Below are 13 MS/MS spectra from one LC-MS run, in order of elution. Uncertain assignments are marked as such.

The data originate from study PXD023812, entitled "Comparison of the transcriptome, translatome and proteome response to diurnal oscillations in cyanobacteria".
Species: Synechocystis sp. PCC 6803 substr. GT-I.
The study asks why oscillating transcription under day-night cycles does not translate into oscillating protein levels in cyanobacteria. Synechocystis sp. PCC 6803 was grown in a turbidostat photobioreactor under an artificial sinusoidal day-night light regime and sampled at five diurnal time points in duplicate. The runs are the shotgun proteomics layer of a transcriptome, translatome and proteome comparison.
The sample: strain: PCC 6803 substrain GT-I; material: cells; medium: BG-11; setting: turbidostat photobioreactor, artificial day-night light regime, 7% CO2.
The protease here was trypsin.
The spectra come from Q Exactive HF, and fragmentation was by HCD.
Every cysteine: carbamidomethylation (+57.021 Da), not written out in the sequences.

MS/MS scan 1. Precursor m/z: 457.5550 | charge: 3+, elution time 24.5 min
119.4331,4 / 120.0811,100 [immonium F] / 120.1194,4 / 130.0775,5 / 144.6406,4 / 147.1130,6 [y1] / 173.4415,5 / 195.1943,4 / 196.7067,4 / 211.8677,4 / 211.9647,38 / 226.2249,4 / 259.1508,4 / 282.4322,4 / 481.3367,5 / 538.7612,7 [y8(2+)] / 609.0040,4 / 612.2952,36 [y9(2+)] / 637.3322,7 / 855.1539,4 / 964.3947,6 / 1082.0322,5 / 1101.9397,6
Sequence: FFREECQNLK
How sure: 55%

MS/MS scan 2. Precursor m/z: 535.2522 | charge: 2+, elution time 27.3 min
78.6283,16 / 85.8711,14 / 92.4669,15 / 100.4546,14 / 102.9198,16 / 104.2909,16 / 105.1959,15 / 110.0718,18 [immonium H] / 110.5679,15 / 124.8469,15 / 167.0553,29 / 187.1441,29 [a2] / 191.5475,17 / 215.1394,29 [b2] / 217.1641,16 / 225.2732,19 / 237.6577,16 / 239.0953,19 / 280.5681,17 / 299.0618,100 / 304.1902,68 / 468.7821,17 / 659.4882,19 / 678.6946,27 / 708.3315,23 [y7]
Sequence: TIM(ox)PDGSVHP
How sure: 60%

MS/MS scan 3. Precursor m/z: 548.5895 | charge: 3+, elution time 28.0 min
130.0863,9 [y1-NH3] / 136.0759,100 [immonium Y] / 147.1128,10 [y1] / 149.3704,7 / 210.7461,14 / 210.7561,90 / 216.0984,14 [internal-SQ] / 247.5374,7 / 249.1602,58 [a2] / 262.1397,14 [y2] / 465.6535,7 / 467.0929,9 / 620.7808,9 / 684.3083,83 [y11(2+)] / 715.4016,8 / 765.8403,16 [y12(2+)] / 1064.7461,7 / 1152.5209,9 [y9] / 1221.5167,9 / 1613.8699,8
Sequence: LYSQEDEDRFVDK
How sure: 90%

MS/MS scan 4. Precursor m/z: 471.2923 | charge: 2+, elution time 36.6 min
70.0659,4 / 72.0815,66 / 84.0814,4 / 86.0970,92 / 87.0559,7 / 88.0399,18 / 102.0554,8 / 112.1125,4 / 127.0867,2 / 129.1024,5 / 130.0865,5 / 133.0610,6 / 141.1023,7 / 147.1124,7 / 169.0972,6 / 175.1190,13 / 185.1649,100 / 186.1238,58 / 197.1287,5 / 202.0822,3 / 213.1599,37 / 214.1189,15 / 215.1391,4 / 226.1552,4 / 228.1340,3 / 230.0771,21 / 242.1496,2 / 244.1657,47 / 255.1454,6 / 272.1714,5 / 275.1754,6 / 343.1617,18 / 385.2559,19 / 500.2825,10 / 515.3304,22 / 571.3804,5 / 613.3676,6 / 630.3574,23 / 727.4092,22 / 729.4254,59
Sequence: none found

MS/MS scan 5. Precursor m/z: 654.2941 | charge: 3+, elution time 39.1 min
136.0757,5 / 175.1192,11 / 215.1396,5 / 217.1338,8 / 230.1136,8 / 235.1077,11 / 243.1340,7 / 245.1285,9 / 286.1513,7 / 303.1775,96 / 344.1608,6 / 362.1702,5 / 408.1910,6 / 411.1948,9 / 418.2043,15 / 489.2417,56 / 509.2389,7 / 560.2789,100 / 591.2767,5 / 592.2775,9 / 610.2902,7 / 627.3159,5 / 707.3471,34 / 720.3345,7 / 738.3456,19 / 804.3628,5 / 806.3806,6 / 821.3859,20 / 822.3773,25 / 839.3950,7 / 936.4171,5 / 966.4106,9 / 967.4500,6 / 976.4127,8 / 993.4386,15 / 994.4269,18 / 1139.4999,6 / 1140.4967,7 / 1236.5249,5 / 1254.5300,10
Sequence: unassigned

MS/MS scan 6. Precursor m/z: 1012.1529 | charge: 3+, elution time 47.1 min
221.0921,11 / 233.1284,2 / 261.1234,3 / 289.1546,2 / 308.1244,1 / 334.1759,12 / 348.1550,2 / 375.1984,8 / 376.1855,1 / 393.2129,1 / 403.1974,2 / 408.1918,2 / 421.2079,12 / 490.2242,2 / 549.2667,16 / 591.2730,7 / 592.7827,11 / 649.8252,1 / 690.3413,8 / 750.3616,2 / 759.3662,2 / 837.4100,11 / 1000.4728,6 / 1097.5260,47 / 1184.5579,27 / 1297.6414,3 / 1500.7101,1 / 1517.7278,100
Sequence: unknown

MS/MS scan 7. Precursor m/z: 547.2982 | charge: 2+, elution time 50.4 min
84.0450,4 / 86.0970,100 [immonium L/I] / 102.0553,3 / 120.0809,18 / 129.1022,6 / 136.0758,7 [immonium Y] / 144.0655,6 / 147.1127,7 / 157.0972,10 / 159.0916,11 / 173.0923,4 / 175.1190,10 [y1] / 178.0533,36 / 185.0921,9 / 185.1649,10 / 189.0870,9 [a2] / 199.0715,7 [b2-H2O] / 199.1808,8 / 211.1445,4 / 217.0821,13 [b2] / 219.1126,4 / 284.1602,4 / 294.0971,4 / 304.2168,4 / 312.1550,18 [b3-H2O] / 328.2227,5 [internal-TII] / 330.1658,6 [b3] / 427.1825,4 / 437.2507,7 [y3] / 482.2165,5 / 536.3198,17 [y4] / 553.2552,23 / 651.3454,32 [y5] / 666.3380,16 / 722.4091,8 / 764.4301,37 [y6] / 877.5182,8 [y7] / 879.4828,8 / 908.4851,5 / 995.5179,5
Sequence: DTIIDVVYR
How sure: 99%

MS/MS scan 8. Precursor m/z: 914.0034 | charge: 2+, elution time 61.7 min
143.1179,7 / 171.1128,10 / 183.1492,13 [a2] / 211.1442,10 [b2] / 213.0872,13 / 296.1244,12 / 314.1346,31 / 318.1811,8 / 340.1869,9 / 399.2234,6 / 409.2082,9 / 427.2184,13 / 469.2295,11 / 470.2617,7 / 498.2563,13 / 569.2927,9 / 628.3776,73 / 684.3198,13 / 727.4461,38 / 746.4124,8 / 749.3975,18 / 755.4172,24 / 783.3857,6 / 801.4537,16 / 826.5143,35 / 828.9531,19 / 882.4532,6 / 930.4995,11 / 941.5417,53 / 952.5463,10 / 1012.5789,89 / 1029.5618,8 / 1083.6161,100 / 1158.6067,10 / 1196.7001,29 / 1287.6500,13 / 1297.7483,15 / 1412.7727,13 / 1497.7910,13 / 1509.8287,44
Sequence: LPHPQCLGVPGRSPRR
How sure: 20%
Close rivals: LTEAKLAELNAQLEQR, 15%
More than one peptide fits the precursor and some of the fragments.

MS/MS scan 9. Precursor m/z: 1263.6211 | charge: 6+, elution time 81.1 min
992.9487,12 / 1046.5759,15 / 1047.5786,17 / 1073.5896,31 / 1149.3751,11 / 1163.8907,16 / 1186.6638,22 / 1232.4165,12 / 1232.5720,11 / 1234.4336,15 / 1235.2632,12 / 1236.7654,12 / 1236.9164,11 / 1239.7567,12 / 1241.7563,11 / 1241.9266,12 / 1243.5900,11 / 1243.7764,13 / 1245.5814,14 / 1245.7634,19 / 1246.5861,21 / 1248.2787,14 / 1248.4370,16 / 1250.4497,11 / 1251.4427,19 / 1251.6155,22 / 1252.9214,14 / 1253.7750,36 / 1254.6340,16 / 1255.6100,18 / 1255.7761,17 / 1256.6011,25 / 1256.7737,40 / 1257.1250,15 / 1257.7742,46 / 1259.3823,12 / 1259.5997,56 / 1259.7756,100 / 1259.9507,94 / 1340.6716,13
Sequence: none found

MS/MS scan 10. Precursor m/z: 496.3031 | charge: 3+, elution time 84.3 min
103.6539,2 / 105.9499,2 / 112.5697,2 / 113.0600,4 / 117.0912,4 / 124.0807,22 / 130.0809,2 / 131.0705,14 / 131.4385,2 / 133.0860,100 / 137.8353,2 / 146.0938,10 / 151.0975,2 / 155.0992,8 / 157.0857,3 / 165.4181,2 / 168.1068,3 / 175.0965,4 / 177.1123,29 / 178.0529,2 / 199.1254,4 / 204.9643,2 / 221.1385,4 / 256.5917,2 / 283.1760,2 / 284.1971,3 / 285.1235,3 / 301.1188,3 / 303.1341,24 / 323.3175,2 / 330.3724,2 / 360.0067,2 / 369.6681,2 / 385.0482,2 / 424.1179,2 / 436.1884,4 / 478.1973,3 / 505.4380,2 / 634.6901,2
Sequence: not identified

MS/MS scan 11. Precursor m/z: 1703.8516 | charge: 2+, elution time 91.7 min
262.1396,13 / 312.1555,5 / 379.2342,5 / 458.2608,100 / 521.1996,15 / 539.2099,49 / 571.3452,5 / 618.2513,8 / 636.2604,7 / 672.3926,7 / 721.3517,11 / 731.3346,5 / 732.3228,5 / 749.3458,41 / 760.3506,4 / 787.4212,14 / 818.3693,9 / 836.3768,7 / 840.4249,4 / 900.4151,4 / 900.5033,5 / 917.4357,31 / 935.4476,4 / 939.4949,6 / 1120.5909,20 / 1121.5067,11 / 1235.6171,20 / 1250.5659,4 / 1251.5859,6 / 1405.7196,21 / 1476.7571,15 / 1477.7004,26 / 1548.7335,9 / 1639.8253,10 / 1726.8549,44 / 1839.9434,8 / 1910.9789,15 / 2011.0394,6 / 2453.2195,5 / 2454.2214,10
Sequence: unassigned

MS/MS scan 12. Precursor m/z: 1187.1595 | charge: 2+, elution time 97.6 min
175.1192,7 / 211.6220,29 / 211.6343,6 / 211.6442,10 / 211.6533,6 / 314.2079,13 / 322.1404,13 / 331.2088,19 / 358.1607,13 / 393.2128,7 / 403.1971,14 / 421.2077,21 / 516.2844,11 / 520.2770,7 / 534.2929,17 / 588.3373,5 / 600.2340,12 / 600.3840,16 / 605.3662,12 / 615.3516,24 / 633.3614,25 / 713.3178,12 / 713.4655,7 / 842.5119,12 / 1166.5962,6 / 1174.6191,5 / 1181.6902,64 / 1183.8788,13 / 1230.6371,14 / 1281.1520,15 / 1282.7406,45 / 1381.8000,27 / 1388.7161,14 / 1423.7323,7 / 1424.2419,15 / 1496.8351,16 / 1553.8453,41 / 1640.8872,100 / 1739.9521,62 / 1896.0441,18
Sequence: no confident match
A peptide near this m/z would explain some peaks: LVTYGVVSGDVTPIEEIGLVGVR [z=2] - y1 = 175.1192, b3 = 314.2079, y3 = 331.2088, b5 = 534.2929, y6 = 600.3840, b6 = 633.3614, y7 = 713.4655, y8 = 842.5119, y11 = 1181.6902, y12 = 1282.7406, y13 = 1381.8000, y14 = 1496.8351, y15 = 1553.8453, y16 = 1640.8872, y17 = 1739.9521, y19 = 1896.0441

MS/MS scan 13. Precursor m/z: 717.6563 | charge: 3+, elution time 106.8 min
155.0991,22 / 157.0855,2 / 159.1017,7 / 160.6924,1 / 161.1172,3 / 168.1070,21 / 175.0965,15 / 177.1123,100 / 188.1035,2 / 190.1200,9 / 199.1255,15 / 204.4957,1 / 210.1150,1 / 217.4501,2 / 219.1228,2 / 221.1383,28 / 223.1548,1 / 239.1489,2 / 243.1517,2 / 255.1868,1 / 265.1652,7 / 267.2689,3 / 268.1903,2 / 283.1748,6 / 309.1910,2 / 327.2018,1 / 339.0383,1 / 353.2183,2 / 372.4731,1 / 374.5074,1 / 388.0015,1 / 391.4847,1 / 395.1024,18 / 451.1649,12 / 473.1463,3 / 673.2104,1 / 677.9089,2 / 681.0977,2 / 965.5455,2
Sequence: none found